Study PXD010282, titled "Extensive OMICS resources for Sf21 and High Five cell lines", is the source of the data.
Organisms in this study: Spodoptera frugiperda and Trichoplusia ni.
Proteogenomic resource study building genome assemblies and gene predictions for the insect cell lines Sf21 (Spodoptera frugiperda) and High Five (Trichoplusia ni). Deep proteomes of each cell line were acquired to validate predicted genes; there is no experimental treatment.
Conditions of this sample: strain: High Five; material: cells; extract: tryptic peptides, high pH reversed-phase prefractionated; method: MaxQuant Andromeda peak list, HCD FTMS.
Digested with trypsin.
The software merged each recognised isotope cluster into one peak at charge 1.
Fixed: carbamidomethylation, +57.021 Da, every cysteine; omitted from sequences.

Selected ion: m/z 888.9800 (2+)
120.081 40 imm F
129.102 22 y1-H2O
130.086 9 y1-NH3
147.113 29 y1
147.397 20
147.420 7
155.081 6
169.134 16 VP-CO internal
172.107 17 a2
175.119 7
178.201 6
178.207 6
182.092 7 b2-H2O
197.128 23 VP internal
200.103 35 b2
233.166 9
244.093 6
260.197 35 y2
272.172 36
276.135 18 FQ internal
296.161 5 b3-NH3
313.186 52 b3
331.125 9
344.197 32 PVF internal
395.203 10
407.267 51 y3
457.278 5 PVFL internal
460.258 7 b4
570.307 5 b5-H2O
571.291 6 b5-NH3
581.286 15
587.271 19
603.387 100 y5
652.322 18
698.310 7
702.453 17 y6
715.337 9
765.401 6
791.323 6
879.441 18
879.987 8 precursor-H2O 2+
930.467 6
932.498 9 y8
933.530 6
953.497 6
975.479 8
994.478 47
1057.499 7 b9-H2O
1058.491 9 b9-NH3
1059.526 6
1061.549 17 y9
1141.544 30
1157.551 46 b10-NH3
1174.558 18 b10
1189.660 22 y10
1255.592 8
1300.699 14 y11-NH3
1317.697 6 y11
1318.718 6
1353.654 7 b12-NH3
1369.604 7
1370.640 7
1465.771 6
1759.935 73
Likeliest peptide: QALFQKEDDVPVFLK
Chance of being right: 0.99
Also possible: none
Elemental formula: C83H129N19O24
Theoretical neutral mass: 1775.9458 Da
Error: -0.2 ppm
Protein match: Uncharacterized protein LOC113497545 (LOC113497545, A0A7E5VXD0)